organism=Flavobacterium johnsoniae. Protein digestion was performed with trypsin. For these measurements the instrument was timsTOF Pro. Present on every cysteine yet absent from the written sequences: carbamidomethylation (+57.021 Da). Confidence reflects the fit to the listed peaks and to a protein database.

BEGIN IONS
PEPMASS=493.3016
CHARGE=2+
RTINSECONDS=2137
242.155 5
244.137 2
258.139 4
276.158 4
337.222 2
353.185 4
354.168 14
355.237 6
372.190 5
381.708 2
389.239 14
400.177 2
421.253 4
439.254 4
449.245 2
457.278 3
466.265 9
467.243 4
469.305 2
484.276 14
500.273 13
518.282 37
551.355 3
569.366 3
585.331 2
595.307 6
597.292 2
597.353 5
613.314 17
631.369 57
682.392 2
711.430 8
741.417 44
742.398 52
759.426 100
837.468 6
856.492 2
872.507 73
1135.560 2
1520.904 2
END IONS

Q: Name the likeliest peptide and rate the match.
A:
#1 ILQLELEK - 99%

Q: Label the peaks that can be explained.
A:
* 276.16 = y2
* 337.22 = b3-H2O
* 355.24 = b3
* 389.24 = y3
* 484.28 = internal-LQLE
* 500.27 = y4-H2O
* 518.28 = y4
* 569.37 = a5
* 597.35 = b5
* 631.37 = y5
* 741.42 = y6-H2O
* 742.40 = y6-NH3
* 759.43 = y6
* 872.51 = y7

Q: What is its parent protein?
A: ATP-binding cassette, subfamily B (SAMN05444388_11398, A0A1M5UCF9), residues 234 to 241; it is shared, with other genes numbering 1.

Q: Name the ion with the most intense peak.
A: m/z: 759.426 | Ion: y6 | Description: the last 6 residues (QLELEK), charge 1+

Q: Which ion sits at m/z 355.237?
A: m/z 355.237 is identified as b3, representing the first 3 residues (ILQ), charge 1+.